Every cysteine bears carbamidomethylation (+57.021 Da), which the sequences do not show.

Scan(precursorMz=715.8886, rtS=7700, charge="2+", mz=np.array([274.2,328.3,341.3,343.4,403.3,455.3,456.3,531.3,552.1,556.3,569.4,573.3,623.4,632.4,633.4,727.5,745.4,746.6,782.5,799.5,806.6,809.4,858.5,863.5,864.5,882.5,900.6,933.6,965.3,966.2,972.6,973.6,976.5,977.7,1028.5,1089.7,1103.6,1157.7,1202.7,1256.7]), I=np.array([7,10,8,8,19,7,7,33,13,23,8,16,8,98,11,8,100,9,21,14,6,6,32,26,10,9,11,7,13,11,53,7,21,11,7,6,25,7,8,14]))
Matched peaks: {"274.2": "y2", "328.3": "b3", "403.3": "y3", "531.3": "y4", "556.3": "b5-NH3", "573.3": "b5", "632.4": "y5", "633.4": "y5 M+1", "727.5": "y6-H2O", "745.4": "y6", "746.6": "y6 M+1", "782.5": "b7-NH3", "799.5": "b7", "858.5": "y7", "882.5": "b8-H2O", "900.6": "b8", "972.6": "y8", "973.6": "y8 M+1", "1028.5": "b9", "1103.6": "y9", "1157.7": "b10", "1202.7": "y10", "1256.7": "b11"}
Putative IDs:
  IDVMNLLTQEVR	very high, 99%
Modified residues: none | Chemical formula: C61H107N17O20S | Monoisotopic mass: 1429.7599 Da | Intensity explained: 76% | Bond coverage: 10 of 11 | Source protein: histidine kinase (B9G79_09800, A0A1Z3NDC8) | Location: 344-355 | Measured neutral mass: 1429.763 Da | Stretches of unproven order: I1-D2

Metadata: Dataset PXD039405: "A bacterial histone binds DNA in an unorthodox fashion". Conditions of this sample: organism: Bdellovibrio bacteriovorus; material: cells; extract: sucrose gradient top fraction (soluble cytosolic proteins); method: LTQ Orbitrap Velos, CID, 120 min stepped gradient. Enzymatic digestion was performed using trypsin. The spectra were recorded with CID fragmentation. Fragment tolerance: 0.5 m/z.